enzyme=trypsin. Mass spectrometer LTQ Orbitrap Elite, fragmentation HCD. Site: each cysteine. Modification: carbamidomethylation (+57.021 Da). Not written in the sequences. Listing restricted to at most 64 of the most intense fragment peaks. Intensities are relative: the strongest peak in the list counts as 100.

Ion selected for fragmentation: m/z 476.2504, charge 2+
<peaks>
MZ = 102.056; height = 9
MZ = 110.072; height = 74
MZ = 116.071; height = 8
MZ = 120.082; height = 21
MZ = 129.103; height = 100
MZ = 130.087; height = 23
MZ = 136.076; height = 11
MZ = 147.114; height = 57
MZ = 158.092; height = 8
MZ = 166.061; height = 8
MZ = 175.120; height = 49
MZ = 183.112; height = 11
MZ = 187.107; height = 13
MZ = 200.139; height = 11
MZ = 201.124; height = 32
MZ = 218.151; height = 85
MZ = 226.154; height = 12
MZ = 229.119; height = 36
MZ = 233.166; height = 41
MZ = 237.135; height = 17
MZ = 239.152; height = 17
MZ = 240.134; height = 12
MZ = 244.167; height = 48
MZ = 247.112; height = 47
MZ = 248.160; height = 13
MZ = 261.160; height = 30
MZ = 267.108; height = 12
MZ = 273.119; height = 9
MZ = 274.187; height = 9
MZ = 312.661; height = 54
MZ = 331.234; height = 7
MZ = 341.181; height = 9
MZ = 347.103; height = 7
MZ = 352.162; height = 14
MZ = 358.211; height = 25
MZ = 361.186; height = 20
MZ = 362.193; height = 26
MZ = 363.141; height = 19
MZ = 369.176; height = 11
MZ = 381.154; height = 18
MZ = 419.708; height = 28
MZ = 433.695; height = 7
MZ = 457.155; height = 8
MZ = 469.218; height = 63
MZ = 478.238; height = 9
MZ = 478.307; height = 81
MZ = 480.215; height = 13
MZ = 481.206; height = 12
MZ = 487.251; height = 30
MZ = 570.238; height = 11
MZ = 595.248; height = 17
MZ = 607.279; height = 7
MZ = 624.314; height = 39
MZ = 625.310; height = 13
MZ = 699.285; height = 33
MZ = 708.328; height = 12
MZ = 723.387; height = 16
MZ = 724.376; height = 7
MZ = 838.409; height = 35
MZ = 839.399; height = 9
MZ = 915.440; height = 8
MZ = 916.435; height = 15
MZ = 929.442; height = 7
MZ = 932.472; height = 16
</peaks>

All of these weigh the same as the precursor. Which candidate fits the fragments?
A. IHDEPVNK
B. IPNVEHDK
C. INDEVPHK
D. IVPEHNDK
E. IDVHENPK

Option E.

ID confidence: 99%
Assigned peaks: 102.06 (imm(E)), 110.07 (imm(H)), 129.10 (y1-H2O+), 130.09 (y1-NH3+), 147.11 (y1+), 201.12 (a2+), 226.15 (y2-H2O+), 229.12 (b2+), 244.17 (y2+), 312.66 (y5++), 341.18 (y3-NH3+), 352.16 (internal-DVH), 358.21 (y3+), 362.19 (y6++), 363.14 (internal-HEN-H2O), 381.15 (internal-HEN), 419.71 (y7++), 481.21 (internal-DVHE), 487.25 (y4+), 624.31 (y5+), 723.39 (y6+), 838.41 (y7+)